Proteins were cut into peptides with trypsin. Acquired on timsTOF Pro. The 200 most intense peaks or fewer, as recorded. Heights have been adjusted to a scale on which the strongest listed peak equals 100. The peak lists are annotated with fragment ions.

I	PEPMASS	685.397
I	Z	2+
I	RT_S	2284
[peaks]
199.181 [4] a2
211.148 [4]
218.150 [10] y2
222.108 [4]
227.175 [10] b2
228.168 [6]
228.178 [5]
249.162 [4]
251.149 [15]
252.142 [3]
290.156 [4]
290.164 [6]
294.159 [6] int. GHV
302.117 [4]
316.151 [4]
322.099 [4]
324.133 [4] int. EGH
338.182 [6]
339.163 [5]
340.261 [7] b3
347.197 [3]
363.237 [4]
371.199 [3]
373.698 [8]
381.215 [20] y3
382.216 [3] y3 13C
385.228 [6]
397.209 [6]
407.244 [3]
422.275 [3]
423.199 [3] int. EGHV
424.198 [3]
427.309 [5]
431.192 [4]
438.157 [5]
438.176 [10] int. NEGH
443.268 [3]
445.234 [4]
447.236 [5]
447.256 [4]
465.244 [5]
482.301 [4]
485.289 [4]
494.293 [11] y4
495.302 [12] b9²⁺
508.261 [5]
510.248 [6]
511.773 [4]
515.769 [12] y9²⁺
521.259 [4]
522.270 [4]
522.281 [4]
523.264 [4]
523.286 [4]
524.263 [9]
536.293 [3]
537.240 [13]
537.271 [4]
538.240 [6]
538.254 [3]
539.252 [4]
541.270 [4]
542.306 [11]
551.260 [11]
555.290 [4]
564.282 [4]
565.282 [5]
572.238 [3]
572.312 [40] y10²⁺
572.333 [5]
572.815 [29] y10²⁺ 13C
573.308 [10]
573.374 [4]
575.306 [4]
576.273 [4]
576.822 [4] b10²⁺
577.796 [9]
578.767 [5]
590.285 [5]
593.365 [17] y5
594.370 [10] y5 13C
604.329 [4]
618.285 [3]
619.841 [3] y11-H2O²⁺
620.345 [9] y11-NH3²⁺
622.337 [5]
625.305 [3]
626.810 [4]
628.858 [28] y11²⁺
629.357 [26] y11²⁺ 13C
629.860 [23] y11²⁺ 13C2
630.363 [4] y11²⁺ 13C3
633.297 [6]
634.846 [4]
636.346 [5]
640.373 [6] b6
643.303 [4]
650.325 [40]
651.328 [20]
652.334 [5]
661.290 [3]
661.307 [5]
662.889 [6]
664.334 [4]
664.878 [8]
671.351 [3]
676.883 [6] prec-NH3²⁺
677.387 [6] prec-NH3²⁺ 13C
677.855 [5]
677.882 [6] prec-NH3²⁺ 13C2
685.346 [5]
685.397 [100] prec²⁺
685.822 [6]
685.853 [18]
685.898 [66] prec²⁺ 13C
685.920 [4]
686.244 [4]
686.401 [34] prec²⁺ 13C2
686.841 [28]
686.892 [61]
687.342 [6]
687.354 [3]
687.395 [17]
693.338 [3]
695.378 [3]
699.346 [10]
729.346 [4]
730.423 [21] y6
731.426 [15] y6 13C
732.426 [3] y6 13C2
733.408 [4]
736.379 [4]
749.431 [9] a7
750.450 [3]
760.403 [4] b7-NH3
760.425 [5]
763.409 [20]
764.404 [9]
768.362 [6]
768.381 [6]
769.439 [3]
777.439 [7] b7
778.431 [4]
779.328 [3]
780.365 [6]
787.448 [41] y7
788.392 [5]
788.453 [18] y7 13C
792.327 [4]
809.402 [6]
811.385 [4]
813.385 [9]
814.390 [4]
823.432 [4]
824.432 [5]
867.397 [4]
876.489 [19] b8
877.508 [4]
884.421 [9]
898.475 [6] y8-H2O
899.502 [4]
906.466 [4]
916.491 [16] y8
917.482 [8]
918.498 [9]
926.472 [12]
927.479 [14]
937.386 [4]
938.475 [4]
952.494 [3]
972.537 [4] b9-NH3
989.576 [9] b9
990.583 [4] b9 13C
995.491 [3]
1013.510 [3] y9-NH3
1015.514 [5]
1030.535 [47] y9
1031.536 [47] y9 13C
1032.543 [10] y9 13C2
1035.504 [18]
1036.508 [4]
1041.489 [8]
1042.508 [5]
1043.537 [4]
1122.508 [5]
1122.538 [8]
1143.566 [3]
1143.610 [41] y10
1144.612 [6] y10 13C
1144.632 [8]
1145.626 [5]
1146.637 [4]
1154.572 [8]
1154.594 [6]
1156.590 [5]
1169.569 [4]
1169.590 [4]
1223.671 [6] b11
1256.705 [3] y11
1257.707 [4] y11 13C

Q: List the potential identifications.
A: ILINEGHVIYAK (high)

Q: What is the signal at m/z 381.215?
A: The annotation at m/z 381.215 is y3, which stands for the last 3 residues (YAK), charge 1+.

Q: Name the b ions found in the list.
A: b2, b3, b6, b7, b8, b9, b10 and b11.